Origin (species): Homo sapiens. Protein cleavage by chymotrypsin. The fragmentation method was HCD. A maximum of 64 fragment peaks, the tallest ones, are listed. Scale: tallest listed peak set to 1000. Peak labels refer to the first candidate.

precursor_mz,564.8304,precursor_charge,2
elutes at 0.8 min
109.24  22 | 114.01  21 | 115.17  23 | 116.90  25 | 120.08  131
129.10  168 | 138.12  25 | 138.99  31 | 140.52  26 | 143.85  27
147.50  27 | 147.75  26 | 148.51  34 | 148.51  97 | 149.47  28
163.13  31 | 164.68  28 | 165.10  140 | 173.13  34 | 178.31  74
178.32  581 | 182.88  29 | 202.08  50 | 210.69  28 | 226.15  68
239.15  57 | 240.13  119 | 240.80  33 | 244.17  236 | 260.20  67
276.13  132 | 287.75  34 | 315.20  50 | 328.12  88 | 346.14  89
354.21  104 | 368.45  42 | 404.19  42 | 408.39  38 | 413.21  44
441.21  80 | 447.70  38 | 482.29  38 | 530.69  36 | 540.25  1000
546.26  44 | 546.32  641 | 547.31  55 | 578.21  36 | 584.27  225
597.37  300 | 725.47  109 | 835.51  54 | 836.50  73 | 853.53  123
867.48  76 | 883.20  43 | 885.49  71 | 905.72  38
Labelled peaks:
y2+ +PK	244.17
y3+ +A	315.20
y6+ +PGK	597.37
y7+ +K	725.47
y8+ +Q	853.53
b2+ +FQ	276.13
b3+ +Q	404.19
b8+	885.49
y1-H2O+	129.10
y2-H2O+	226.15
y8-NH3+	836.50
b8-H2O+	867.48
internal QKP	354.21
immonium F	120.08
Candidate: FQQKPGKAPK
Probability: 99%
PTMs: none; Elemental formula: C52H85N15O13; Matched intensity: 28%; Backbone bonds with an ion: 5 of 9; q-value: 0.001; From protein: Immunoglobulin kappa variable 1-16 (IGKV1-16, P04430); Protein's organism: Homo sapiens; Order not shown by the fragments: F1-Q2, P5-K7, P9-K10